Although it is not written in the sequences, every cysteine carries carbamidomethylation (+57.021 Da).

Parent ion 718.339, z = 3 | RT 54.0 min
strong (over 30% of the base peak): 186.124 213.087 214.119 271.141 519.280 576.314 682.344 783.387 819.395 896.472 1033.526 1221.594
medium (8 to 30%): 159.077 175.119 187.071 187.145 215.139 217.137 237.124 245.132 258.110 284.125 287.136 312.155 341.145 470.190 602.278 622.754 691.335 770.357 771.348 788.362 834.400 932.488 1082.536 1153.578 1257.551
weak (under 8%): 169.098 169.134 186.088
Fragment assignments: 519.280: y5 | 682.344: y6 | 783.387: y7 | 896.472: y8 | 1082.536: y10 | 1153.578: y11 | 245.132: b2 | 788.362: b7 | 1257.551: b12 | 770.357: b7-H2O | 217.137: a2 | 258.110: AGE internal | 284.125: PDA internal | 287.136: TGQ internal | 341.145: QPD internal | 470.190: EQPD internal
Suggested sequence: MLTGQEQPDAGEITYGDTVK (0.90)
Monoisotopic mass: 2151.9994 Da
Matched intensity: 40%
Backbone bonds with an ion: 8 of 19
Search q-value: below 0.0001
Species: Paracoccus denitrificans
Residues whose order the peaks leave open: M1-L2, T3-Q7, P8-D9, G11-E12, G16-K20
Likely co-fragmented peptide: NVGMTIGADGSISGR (2+, m/z 717.85): 175.119: y1 | 214.119: b2 | 271.141: b3 | 576.314: y6 | 691.335: y7 | 819.395: y9 | 1033.526: y11 | 1221.594: y13

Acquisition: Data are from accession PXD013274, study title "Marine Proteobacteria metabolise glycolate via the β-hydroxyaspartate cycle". Sample organism: Paracoccus denitrificans PD1222. The peptides result from digestion with trypsin. Instrument of acquisition: Q Exactive.